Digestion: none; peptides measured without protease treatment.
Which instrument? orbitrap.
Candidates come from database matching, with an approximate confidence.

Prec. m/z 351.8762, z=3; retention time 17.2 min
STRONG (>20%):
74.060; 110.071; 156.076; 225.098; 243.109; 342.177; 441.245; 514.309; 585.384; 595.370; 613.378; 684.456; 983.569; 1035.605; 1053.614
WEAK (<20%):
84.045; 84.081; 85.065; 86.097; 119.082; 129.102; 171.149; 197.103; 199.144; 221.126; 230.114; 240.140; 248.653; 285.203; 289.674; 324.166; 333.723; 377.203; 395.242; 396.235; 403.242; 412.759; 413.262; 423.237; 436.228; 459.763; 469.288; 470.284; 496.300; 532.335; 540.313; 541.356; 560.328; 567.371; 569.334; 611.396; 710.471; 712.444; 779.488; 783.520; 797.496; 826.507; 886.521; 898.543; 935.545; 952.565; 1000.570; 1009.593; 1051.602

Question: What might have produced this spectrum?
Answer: TQRKVVVSH
Posterior probability: 99%
Competing matches: -

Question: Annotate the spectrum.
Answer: y1 156.08 | y2 243.11 | y3 342.18 | y4 441.25 | y4 2+ 221.13 | y5 540.31 | y7 2+ 412.76 | y8 952.57 | b2 230.11 | b4 514.31 | b5 613.38 | b6 712.44 | b8 898.54 | y2-H2O 225.10 | y3-H2O 324.17 | y4-H2O 423.24 | y8-NH3 935.55 | b4-H2O 496.30 | b4-H2O 2+ 248.65 | b5-H2O 595.37 | a1 74.06 | a5 585.38 | prec 1053.61 | int VV-CO 171.15 | int VV 199.14 | int RK 285.20 | int QRK 413.26 | Imm-Q-NH3 84.05 | Imm-K-NH3 84.08 | Imm-H 110.07

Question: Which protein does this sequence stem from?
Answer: Eukaryotic translation initiation factor 3 subunit M (EIF3M, Q7L2H7), residues 328 to 336.

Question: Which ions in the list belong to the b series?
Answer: b2, b4, b5, b6 and b8.

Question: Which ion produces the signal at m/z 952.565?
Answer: m/z 952.565 is assigned as y8, that is, the last 8 residues (QRKVVVSH), charge 1+.

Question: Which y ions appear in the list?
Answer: y1, y2, y3, y4, y5, y7 and y8.